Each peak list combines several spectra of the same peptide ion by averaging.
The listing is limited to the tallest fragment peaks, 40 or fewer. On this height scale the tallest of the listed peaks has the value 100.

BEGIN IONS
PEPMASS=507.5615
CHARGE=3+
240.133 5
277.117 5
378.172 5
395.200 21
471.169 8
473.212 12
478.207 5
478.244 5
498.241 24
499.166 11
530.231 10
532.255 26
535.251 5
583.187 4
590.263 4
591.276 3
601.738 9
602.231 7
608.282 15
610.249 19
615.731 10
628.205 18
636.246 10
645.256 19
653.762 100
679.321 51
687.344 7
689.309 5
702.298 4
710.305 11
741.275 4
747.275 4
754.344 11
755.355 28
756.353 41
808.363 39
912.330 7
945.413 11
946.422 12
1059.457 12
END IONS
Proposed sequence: TLSC(cam)NHEFHYGR 0.99
Modified residues: carbamidomethylation on C4 | Molecular formula: C65H93N21O20S | Theoretical neutral mass: 1519.6626 Da | Bonds covered: 10 of 11
Fragment ions: 653.762 (y10++), 679.321 (y5), 808.363 (y6), 532.255 (y4), 395.200 (y3), 645.256 (b10++), 610.249 (y9++), 473.212 (y7++), 946.422 (y7 13C), 1059.457 (y8), 945.413 (y7), 499.166 (int SC(cam)NH), 710.305 (y11++), 530.231 (y8++), 601.738 (y9-NH3++), 602.231 (y9-NH3++ 13C), 277.117 (int EF), 378.172 (y3-NH3)

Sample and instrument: Sample species: Zea mays. The method of fragmentation was CID.